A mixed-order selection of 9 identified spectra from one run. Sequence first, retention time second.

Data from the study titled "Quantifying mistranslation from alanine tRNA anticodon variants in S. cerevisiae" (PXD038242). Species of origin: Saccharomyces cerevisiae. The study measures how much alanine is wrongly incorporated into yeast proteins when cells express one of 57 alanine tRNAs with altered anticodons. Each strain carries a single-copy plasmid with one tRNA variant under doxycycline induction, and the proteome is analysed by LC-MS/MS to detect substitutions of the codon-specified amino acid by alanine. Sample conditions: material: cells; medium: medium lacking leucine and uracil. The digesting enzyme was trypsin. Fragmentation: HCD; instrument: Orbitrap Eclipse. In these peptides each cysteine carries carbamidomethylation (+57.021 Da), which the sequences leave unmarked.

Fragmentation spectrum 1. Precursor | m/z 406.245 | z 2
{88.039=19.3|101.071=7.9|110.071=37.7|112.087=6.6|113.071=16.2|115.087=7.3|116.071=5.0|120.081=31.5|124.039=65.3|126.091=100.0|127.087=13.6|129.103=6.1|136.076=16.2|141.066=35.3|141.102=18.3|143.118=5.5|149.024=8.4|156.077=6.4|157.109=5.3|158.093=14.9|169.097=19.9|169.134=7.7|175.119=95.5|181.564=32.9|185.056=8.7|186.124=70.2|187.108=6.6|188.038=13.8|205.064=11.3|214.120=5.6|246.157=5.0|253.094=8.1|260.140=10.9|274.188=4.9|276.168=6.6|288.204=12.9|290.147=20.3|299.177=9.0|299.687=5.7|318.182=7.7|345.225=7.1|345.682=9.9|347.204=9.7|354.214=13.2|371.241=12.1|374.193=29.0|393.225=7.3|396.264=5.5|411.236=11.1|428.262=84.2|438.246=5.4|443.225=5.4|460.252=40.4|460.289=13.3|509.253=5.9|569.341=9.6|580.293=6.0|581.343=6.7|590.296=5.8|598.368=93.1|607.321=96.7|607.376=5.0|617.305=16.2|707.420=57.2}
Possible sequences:
1) NVK[+42.0106]GPVR: 0.98
Assignments:
ion	m/z
imm. K(ac)-NH3	126.091
y1	175.119
y5	598.368
y4	428.262
a2	186.124
y1-NH3	158.093
y3-NH3	354.214
y3	371.241
y4-NH3	411.236
y5-NH3	581.343
imm. R-NH3	112.087
y5²⁺	299.687
b2	214.120
imm. K(ac)	143.118
y1-H2O	157.109
y2	274.188
tR = 16.5 min

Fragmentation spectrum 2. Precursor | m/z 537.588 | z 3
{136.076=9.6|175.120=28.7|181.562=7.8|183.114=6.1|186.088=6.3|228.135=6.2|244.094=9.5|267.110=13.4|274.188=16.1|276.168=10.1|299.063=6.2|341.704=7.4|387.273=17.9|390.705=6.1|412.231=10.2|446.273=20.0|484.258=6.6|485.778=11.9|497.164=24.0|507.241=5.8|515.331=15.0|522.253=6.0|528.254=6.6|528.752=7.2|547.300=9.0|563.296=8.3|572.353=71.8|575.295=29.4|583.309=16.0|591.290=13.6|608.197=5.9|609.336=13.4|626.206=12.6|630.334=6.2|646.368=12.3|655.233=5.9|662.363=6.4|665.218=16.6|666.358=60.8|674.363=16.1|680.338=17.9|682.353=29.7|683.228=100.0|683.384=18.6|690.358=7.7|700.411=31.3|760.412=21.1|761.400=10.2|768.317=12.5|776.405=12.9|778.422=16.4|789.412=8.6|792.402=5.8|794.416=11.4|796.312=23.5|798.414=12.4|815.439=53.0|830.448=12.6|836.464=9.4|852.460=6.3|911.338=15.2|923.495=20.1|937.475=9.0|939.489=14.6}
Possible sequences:
1) HEDDEGIDQGQIVR: 0.99
Assignments:
ion	m/z
b6	683.228
y5	572.353
y7	815.439
y6	700.411
y1	175.120
b4	497.164
b7	796.312
y6-NH3	683.384
y3	387.273
b6-H2O	665.218
y2	274.188
b8	911.338
y4	515.331
b2	267.110
b5	626.206
a7	768.317
y7-NH3	798.414
internal DQ	244.094
internal QG	186.088
b5-H2O	608.197
a6	655.233
tR = 26.2 min

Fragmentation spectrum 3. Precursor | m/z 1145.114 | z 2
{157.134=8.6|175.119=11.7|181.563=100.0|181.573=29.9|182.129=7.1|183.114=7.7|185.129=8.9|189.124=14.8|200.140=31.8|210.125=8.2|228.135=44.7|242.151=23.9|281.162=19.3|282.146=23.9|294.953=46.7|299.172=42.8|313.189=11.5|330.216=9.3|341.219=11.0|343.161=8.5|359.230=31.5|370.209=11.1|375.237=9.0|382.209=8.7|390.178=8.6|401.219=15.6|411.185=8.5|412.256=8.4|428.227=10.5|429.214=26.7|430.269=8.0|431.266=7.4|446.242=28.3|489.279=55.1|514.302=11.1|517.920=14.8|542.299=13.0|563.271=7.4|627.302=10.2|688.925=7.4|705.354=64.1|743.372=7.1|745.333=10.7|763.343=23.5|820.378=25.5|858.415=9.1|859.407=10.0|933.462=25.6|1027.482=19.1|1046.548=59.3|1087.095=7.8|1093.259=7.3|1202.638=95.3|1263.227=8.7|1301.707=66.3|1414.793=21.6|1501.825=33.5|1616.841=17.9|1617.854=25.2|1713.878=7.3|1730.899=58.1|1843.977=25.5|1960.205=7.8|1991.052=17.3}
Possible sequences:
1) QVAFINDSIVGVLLDTDNLSR: 0.99
Assignments:
ion	m/z
y11	1202.638
y12	1301.707
y6	705.354
y9	1046.548
y16	1730.899
y4	489.279
b2	228.135
b3	299.172
y14	1501.825
a2	200.140
b4	446.242
b4-NH3	429.214
y8	933.462
y17	1843.977
y7	820.378
y15+i	1617.854
b3-NH3	282.146
y13	1414.793
b3-H2O	281.162
y15	1616.841
y18	1991.052
b5-NH3	542.299
y1	175.119
b4-H2O	428.227
y3	375.237
internal IND	343.161
b2-H2O	210.125
internal VAFI	431.266
y16-NH3	1713.878
tR = 101.3 min

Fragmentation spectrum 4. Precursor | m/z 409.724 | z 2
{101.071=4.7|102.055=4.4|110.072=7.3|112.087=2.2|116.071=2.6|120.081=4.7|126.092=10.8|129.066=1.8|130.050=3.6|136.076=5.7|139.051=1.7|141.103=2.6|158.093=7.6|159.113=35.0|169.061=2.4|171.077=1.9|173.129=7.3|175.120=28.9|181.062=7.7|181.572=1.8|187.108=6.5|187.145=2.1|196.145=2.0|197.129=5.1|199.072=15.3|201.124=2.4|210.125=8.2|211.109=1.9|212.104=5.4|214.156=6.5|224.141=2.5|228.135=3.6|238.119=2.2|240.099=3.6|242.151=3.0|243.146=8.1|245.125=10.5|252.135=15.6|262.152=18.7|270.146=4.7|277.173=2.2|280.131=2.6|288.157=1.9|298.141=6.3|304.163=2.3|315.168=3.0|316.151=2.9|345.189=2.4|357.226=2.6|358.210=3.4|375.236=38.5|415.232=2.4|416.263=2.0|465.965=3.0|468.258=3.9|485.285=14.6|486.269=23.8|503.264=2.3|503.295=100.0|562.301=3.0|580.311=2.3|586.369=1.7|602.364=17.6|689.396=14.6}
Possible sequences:
1) [+42.0106]-SSVQLSR: 0.99
Assignments:
ion	m/z
y4	503.295
y3	375.236
internal SV-CO	159.113
y1	175.120
y4-NH3	486.269
y2	262.152
y5	602.364
b2-H2O	199.072
y4-H2O	485.285
y6	689.396
y2-NH3	245.125
y4-H2O²⁺	243.146
y1-NH3	158.093
internal LS-CO	173.129
internal QL-CO	214.156
internal SV	187.108
b3-H2O	298.141
imm. Q	101.071
a1	102.055
b1	130.050
internal VQ	228.135
y3-NH3	358.210
internal QL	242.151
internal SVQ	315.168
b3	316.151
y3-H2O	357.226
internal LS	201.124
imm. R-NH3	112.087
a3	288.157
tR = 25.5 min

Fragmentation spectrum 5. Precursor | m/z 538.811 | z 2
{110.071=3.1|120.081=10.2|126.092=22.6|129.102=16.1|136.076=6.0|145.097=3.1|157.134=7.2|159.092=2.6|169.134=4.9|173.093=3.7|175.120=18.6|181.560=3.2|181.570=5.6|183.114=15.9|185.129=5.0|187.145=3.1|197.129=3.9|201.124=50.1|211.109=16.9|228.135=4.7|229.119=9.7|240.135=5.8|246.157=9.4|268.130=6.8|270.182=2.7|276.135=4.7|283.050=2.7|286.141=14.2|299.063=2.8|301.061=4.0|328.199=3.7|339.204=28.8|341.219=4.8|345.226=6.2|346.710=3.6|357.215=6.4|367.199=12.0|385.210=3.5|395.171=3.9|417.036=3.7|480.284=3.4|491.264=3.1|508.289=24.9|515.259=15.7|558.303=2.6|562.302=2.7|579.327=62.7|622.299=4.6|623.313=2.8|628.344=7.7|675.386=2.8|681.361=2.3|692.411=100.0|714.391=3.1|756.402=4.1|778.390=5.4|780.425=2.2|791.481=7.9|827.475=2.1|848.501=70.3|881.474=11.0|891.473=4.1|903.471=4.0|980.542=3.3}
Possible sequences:
1) EVGVLAYK[+42.0106]R: 0.99
Assignments:
ion	m/z
y5	692.411
y7	848.501
y4	579.327
a2	201.124
y3	508.289
imm. K(ac)-NH3	126.092
y1	175.120
b2-H2O	211.109
b3	286.141
b4-H2O	367.199
b2	229.119
y6	791.481
internal LA-CO	157.134
b3-H2O	268.130
a4	357.215
y2	345.226
imm. Y	136.076
internal LA	185.129
internal GVLA	341.219
y2-NH3	328.199
y5²⁺	346.710
b4	385.210
b5-H2O	480.284
b7-H2O	714.391
y3-NH3	491.264
y5-NH3	675.386
y4-NH3	562.302
internal GVL	270.182
tR = 43.7 min

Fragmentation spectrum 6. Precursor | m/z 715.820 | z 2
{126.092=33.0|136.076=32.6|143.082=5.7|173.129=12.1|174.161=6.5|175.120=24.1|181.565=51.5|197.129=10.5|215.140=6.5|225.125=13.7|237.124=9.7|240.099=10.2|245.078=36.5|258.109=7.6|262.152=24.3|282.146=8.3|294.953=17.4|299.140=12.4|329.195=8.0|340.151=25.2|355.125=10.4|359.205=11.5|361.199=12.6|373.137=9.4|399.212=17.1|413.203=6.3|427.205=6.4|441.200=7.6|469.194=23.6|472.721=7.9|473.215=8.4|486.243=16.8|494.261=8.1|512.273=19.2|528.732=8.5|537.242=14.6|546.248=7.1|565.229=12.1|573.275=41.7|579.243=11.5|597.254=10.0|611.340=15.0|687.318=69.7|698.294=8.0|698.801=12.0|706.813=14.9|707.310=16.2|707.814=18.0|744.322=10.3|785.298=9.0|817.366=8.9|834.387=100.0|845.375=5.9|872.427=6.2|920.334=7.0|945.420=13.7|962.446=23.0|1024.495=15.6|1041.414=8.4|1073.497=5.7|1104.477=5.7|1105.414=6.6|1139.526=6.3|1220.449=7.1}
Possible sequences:
1) [-17.0265]-QLDEQFNSSHSR: 0.99
Assignments:
ion	m/z
y7	834.387
y6	687.318
y5	573.275
internal DE	245.078
b3	340.151
y2	262.152
y1	175.120
b4	469.194
y8	962.446
prec-NH3²⁺+i	707.814
y3	399.212
y4	486.243
prec-NH3²⁺	707.310
prec-H2O²⁺	706.813
y9-H2O²⁺	537.242
y8-NH3	945.420
b2	225.125
b5-H2O	579.243
a2	197.129
internal DEQ-H2O	355.125
b6	744.322
internal EQ-H2O	240.099
b5	597.254
internal DEQ	373.137
y7-NH3	817.366
y8-NH3²⁺	473.215
y8-H2O²⁺	472.721
a4	441.200
internal EQ	258.109
y9²⁺	546.248
tR = 32.6 min

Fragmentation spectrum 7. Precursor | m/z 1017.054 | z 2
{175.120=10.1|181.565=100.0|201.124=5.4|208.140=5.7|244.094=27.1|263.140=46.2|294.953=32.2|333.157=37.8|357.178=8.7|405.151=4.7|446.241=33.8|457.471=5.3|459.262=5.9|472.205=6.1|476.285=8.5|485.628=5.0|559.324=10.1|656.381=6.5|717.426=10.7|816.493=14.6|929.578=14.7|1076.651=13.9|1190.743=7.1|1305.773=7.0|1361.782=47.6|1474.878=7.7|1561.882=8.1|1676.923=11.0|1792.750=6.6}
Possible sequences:
1) DQLDSIGDLFIVQLSTIR: 0.99
Assignments:
ion	m/z
y12	1361.782
b2	244.094
y8	929.578
y7	816.493
y9	1076.651
y15	1676.923
y6	717.426
y1	175.120
b3	357.178
y4	476.285
y14	1561.882
y13	1474.878
b4	472.205
y4-NH3	459.262
tR = 104.8 min

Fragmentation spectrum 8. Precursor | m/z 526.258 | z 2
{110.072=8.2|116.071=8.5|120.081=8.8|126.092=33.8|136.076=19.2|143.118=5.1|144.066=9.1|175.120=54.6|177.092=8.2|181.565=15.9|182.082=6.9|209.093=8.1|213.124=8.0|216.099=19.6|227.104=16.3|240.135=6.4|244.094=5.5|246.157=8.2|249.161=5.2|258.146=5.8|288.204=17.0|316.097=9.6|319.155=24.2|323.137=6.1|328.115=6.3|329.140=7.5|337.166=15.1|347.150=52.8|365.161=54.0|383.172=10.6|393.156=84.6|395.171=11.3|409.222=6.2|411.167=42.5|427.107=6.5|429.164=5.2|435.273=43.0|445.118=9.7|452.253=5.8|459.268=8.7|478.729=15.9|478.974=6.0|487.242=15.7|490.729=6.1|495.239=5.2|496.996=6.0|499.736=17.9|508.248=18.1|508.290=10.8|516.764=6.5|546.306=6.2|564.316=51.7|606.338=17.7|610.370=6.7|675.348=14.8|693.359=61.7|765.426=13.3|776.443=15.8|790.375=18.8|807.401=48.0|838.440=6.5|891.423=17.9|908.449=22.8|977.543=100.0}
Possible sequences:
1) [+42.0106]-TTNEEFIR: 0.99
Assignments:
ion	m/z
y5	693.359
y1	175.120
y4	564.316
y6	807.401
y3	435.273
y7	908.449
y6-NH3	790.375
y7-NH3	891.423
y2	288.204
b2-H2O	227.104
y5-H2O	675.348
b1	144.066
imm. F	120.081
a1	116.071
y4-H2O	546.306
tR = 43.1 min

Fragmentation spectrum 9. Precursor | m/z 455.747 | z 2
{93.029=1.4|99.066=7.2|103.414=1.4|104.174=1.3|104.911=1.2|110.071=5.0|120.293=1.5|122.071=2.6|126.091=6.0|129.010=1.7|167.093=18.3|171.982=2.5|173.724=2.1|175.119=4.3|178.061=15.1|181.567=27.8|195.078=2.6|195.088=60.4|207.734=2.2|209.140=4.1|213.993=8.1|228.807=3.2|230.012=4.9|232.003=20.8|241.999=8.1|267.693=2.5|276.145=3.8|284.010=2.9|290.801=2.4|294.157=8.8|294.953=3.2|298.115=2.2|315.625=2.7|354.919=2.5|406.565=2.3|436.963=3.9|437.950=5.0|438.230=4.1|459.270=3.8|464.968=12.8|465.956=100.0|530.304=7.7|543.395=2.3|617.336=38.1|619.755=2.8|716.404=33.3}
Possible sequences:
1) GHVSAGK[+42.0106]GR: 0.99
Assignments:
ion	m/z
b2	195.088
y6	617.336
y7	716.404
a2	167.093
b3	294.157
y5	530.304
imm. K(ac)-NH3	126.091
imm. H	110.071
y1	175.119
y4	459.270
b3-H2O	276.145
tR = 0.6 min